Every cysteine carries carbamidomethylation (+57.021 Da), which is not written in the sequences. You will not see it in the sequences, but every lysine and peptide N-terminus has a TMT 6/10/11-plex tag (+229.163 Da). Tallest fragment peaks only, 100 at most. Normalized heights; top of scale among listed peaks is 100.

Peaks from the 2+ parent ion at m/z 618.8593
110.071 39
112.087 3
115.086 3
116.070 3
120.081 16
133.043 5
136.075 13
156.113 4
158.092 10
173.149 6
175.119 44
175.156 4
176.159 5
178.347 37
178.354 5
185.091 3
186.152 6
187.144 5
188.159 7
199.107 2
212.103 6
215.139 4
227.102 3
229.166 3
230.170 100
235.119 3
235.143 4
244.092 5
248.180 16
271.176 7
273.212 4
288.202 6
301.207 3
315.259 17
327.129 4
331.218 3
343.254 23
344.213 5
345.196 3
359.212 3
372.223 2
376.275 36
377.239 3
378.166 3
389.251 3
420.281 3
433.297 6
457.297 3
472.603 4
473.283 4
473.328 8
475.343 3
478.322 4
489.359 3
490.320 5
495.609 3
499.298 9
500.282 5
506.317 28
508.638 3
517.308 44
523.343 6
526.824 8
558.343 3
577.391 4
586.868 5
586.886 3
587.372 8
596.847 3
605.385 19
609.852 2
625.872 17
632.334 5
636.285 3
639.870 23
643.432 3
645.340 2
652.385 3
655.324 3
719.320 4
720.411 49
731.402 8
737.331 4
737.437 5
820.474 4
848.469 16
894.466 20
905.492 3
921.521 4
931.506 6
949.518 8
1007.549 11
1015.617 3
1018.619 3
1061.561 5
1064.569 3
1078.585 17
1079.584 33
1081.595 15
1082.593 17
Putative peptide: LYVDQTLR (confident, 99%)
Explained intensity: 49% | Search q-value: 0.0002 | Neutral mass: 1235.704 Da | Stretches of unproven order: none
Assigned peaks: 112.087 -> immonium R-NH3, 136.075 -> immonium Y, 158.092 -> y(1)-NH3, 175.119 -> y(1), 230.170 -> cleaved tag, 271.176 -> y(2)-NH3, 288.202 -> y(2), 315.259 -> a(1), 343.254 -> b(1), 372.223 -> y(3)-NH3, 378.166 -> internal-YVD, 389.251 -> y(3), 478.322 -> a(2), 499.298 -> y(4)-H2O, 500.282 -> y(4)-NH3, 506.317 -> b(2), 517.308 -> y(4), 577.391 -> a(3), 587.372 -> b(3)-H2O, 605.385 -> b(3), 609.852 -> p-H2O(2+), 632.334 -> y(5), 720.411 -> b(4), 731.402 -> y(6), 820.474 -> a(5), 848.469 -> b(5), 894.466 -> y(7), 921.521 -> a(6), 931.506 -> b(6)-H2O, 949.518 -> b(6)

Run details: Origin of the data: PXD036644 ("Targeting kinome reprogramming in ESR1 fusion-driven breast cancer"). The study's record names Homo sapiens and Mus musculus. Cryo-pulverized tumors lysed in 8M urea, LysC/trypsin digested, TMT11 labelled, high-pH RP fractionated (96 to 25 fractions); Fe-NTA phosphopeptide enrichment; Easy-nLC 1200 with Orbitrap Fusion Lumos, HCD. Recorded for this sample: material: patient-derived xenograft tumor; clinical group: ER-positive breast cancer; fraction: 04. Cleaved with trypsin. Spectra were acquired by HCD fragmentation.